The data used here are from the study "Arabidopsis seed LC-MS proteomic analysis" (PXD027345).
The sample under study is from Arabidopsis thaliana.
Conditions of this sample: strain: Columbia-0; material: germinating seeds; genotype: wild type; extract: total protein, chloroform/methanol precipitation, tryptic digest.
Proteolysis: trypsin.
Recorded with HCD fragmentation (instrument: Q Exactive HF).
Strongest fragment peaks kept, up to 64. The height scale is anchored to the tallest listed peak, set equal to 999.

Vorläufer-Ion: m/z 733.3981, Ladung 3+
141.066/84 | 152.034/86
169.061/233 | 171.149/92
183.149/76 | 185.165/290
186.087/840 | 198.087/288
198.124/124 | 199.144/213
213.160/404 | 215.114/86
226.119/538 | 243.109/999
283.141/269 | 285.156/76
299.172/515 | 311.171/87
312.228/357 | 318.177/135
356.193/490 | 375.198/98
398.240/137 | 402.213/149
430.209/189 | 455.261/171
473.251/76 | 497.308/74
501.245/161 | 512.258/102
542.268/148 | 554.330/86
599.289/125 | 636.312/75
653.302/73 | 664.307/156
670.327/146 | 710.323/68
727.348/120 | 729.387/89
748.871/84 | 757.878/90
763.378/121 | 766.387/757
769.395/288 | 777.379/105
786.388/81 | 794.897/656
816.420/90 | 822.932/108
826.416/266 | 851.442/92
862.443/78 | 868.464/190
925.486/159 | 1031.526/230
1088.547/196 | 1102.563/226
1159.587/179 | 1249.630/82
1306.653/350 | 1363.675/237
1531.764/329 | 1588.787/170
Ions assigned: {"318.177": "y2", "375.198": "y3", "512.258": "y4", "599.289": "y5", "727.348": "y6", "826.416": "y7", "925.486": "y8", "1088.547": "y9", "1159.587": "y10", "1306.653": "y11", "1363.675": "y12", "1588.787": "y14", "794.897": "y14++", "851.442": "y15++", "186.087": "b2", "299.172": "b3", "398.240": "b4", "497.308": "b5", "710.323": "y6-NH3", "786.388": "y14-NH3++", "169.061": "b2-NH3", "283.141": "internal PQG", "312.228": "internal LVV", "430.209": "internal PQGF", "501.245": "internal PQGFA", "664.307": "internal PQGFAY"}
Ranked matches:
* GQLVVIPQGFAYVVQSHGNK(+57.02) (confidence 35%)
* GQLVVIPQGFAYVVQSH(+57.02)GNK (confidence 30%)
The site of the modification is ambiguous.
Measured neutral mass: 2197.172 Da